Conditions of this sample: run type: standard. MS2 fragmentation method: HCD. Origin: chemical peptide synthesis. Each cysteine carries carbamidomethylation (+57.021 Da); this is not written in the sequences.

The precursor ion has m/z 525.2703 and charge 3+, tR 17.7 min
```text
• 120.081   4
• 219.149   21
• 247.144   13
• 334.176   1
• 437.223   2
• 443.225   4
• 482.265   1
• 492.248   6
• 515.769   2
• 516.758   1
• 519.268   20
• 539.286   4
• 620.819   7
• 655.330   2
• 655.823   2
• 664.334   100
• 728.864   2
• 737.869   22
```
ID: VFSYNSHLASHRR (0.90)
Mods: none
Molecular formula: C69H104N24O19
Theoretical neutral mass: 1572.7910 Da
Precursor error: -1.2 ppm
Backbone bonds with an ion: 5 of 12
Neutral mass: 1572.789 Da
Stretches of unproven order: S6-R13
Peaks accounted for:
```text
• 120.081   4 Imm-F
• 219.149   21 a2
• 247.144   13 b2
• 334.176   1 b3
• 437.223   2 unassigned
• 443.225   4 y11^3
• 482.265   1 y8^2
• 492.248   6 y12^3
• 515.769   2 unassigned
• 516.758   1 unassigned
• 519.268   20 precursor-H2O^3
• 539.286   4 y9^2
• 620.819   7 y10^2
• 655.330   2 y11-H2O^2
• 655.823   2 y11-NH3^2
• 664.334   100 y11^2
• 728.864   2 y12-H2O^2
• 737.869   22 y12^2
```